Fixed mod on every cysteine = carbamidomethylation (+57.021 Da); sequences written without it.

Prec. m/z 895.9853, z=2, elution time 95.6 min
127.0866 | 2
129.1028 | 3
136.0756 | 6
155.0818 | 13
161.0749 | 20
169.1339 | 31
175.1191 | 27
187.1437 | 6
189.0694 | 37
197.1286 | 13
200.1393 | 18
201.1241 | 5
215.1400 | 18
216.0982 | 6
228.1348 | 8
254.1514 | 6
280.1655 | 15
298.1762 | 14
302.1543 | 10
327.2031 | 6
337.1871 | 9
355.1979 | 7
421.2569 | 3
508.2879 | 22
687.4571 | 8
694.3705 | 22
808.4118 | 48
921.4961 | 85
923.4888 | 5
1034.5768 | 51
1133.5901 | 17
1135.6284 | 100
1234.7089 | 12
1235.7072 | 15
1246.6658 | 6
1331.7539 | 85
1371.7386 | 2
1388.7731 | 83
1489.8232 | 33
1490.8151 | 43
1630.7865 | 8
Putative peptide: GMLTGPVTILNWSFVR 0.99
Mods: none; Molecular formula: C83H131N21O21S; Calculated mass: 1789.9549 Da; Precursor error: +0.6 ppm; Share of listed intensity explained: 92%; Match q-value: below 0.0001
Fragment matches:
mz,ion
1135.6284,y9
921.4961,y7
1331.7539,y11
1388.7731,y12
1034.5768,y8
808.4118,y6
1490.8151,y13+i
189.0694,b2
1489.8232,y13
169.1339,int(PV-CO)
175.1191,y1
508.2879,y4
694.3705,y5
161.0749,a2
215.1400,int(LT)
200.1393,int(LN-CO)
1235.7072,y10+i
280.1655,int(PVT-H2O)
298.1762,int(PVT)
155.0818,int(GP)
197.1286,int(PV)
1234.7089,y10
302.1543,b3
228.1348,int(LN)
355.1979,int(TGPV)
254.1514,int(GPV)
187.1437,int(LT-CO)
201.1241,int(VT)
421.2569,y3
1371.7386,y12-NH3
127.0866,int(GP-CO)

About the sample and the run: Sample species: Arabidopsis thaliana. Sample conditions: strain: Col-0; material: roots; treatment: naphthyl acetic acid; dose: 5 µM; time: 3 days after treatment (17 days growth); medium: 0.3x Murashige and Skoog, 1% sucrose, liquid; extract: anti-GFP co-immunoprecipitation of crosslinked microsomes. The protease here was trypsin. Analysis was carried out on Q Exactive.